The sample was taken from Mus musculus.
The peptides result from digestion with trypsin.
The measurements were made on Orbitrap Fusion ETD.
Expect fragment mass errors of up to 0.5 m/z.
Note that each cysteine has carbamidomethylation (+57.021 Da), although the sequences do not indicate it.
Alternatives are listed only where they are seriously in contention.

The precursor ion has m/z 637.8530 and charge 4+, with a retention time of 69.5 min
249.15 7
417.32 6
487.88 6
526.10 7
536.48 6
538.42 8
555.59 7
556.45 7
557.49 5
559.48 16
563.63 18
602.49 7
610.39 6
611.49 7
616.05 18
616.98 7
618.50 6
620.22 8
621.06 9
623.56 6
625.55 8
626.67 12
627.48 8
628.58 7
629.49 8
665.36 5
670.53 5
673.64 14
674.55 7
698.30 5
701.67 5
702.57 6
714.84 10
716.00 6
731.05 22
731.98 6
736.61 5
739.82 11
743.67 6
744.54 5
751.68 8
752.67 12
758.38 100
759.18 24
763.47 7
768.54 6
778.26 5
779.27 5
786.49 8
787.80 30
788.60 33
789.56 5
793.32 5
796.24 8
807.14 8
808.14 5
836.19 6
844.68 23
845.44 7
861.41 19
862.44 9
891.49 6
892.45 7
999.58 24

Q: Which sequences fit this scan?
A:
- YLMKEPVLNDDLPSRLLYGAIK | 99%

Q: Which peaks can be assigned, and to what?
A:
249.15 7 a2
417.32 6 n/a
487.88 6 n/a
526.10 7 n/a
536.48 6 n/a
538.42 8 n/a
555.59 7 n/a
556.45 7 n/a
557.49 5 n/a
559.48 16 y10(2+)
563.63 18 y15(3+)
602.49 7 n/a
610.39 6 n/a
611.49 7 n/a
616.05 18 y11(2+)
616.98 7 n/a
618.50 6 n/a
620.22 8 n/a
621.06 9 n/a
623.56 6 n/a
625.55 8 n/a
626.67 12 n/a
627.48 8 n/a
628.58 7 n/a
629.49 8 n/a
665.36 5 b5
670.53 5 n/a
673.64 14 y12(2+)
674.55 7 n/a
698.30 5 n/a
701.67 5 n/a
702.57 6 n/a
714.84 10 n/a
716.00 6 n/a
731.05 22 y13(2+)
731.98 6 n/a
736.61 5 n/a
739.82 11 n/a
743.67 6 n/a
744.54 5 n/a
751.68 8 n/a
752.67 12 n/a
758.38 100 y20(3+)
759.18 24 n/a
763.47 7 n/a
768.54 6 n/a
778.26 5 n/a
779.27 5 n/a
786.49 8 n/a
787.80 30 y14(2+)
788.60 33 n/a
789.56 5 n/a
793.32 5 n/a
796.24 8 n/a
807.14 8 n/a
808.14 5 n/a
836.19 6 n/a
844.68 23 y15(2+)
845.44 7 n/a
861.41 19 b7
862.44 9 b7 iso1
891.49 6 n/a
892.45 7 n/a
999.58 24 b17(2+)

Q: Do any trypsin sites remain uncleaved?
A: n = 2; after K4 and R15.

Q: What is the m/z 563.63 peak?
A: The signal at m/z 563.63 is annotated y15(3+): the last 15 residues (LNDDLPSRLLYGAIK), charge 3+.

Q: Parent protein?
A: Dimethylaniline monooxygenase [N-oxide-forming] 2 (Fmo2, Q8K2I3), residues 277 to 298.